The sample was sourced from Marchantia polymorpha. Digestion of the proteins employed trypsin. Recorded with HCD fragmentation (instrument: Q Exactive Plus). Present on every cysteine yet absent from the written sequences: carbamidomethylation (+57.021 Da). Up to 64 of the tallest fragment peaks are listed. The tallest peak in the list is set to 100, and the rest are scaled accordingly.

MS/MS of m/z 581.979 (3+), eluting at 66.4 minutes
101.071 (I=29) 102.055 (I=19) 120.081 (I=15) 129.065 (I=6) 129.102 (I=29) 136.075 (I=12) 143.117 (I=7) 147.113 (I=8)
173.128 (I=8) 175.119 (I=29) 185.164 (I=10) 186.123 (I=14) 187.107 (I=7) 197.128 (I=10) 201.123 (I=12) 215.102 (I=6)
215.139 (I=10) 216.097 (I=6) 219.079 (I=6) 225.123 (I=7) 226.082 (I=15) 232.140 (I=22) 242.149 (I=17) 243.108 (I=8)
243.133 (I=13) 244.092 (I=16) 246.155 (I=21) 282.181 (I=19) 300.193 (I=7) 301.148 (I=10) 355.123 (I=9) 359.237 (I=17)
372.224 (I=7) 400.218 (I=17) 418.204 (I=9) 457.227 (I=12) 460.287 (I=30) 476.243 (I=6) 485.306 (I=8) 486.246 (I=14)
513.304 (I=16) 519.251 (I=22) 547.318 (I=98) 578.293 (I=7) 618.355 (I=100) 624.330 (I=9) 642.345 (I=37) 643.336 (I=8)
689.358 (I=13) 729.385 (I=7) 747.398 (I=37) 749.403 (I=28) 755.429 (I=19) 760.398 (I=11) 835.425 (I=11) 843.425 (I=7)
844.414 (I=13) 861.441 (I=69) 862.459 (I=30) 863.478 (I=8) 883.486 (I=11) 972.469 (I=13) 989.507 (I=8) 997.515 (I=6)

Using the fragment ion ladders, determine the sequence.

The neutral mass calculated from the precursor m/z 581.979 and charge 3+ is 1742.915 Da.

y ladder, starting at 19.018 for water plus a proton, read from the C-terminus:
y1 175.119: +156.101 = R
y2 246.155: +71.036 = A
y3 359.237: +113.082 = L/I
y4 460.287: +101.050 = T
y5 547.318: +87.031 = S
y6 618.355: +71.037 = A
y7 747.398: +129.043 = E
y8 861.441: +114.043 = N
y9 989.507: +128.066 = Q
Whole peptide (MH+) minus the last y ion: 754.42 = an unread stretch

Take a proton (1.007) as the start and read the b series from the N-terminus:
b2 186.123: +185.116 = a mass that would fit G + K
b3 301.148: +115.025 = D
b4 400.218: +99.070 = V
b5 513.304: +113.086 = L/I
b6 642.345: +129.041 = E
b7 755.429: +113.084 = L/I
b8 883.486: +128.057 = Q

Partial sequence: [185.116]DVLELQNEASTLAR. L is written for L/I.

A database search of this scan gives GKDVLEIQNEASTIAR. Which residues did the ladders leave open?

185.116 Da is GK, whose residues add up to 185.116.
Calculated mass 1742.916 Da; observed 1742.915 Da.

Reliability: almost certain
Explained peaks: imm Q at 101.071, imm E at 102.055, y1 at 175.119, b2 at 186.123, int DV-CO at 187.107, int TI-H2O at 197.128, int DV at 215.102, int TI at 215.139, int NE-CO at 216.097, int LE-H2O at 225.123, int NE-H2O at 226.082, int IQ at 242.149, int QN at 243.108, int LE at 243.133, int NE at 244.092, y2 at 246.155, b3 at 301.148, y3 at 359.237, a4 at 372.224, b4 at 400.218, int DVLE at 457.227, y4 at 460.287, a5 at 485.306, y9-H2O^2 at 486.246, b5 at 513.304, y5 at 547.318, y6 at 618.355, b6-H2O at 624.330, b6 at 642.345, y7-H2O at 729.385, y7 at 747.398, b7 at 755.429, y8-H2O at 843.425, y8-NH3 at 844.414, y8 at 861.441, b8 at 883.486, y9-NH3 at 972.469, y9 at 989.507